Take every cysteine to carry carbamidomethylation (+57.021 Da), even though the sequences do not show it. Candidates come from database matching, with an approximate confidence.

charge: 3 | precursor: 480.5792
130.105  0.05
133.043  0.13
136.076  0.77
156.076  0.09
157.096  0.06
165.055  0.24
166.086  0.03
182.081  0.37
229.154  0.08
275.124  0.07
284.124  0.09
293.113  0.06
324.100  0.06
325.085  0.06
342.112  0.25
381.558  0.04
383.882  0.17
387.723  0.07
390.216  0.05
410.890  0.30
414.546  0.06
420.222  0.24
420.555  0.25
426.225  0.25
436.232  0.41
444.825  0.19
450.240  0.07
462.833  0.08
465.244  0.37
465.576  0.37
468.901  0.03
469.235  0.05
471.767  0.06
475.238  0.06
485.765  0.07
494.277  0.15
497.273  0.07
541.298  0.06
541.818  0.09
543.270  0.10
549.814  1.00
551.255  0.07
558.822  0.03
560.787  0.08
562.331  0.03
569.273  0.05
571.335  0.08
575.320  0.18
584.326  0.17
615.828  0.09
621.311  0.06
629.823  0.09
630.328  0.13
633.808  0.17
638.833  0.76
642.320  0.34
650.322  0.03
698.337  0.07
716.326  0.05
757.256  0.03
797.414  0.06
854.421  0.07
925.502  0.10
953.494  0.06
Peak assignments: 182.081 is y1; 342.112 is y2; 569.273 is y4; 642.320 is y10(2+); 157.096 is b2; 436.232 is b8(2+); 485.765 is b9(2+); 549.814 is b10(2+); 629.823 is b11(2+); 324.100 is y2-18; 633.808 is y10-17(2+); 854.421 is b8-17; 953.494 is b9-17; 541.298 is b10-17(2+); 621.311 is b11-17(2+); 133.043 is immonium C(cam); 136.076 is immonium Y; 630.328 is b11(2+) M+1
Ranking:
- GVGVRMRDVKCY (prob. 0.90)
Elemental formula: C60H102N20O17S2; Monoisotopic mass: 1438.7173 Da; Precursor error: -1.1 ppm; Source protein: ADAMTS-like protein 2 (Adamtsl2, Q7TSK7); Taxon: Mus musculus; Neutral mass: 1438.716 Da

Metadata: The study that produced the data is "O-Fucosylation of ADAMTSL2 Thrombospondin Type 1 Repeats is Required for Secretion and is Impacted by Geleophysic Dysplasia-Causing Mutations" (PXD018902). Organism of origin: Mus musculus. Sample conditions: strain: HEK293T (expression host); material: purified recombinant ADAMTSL2-Myc-6xHis protein. The proteins had been digested by chymotrypsin. The mass spectrometer used was Q Exactive, with HCD as the fragmentation method.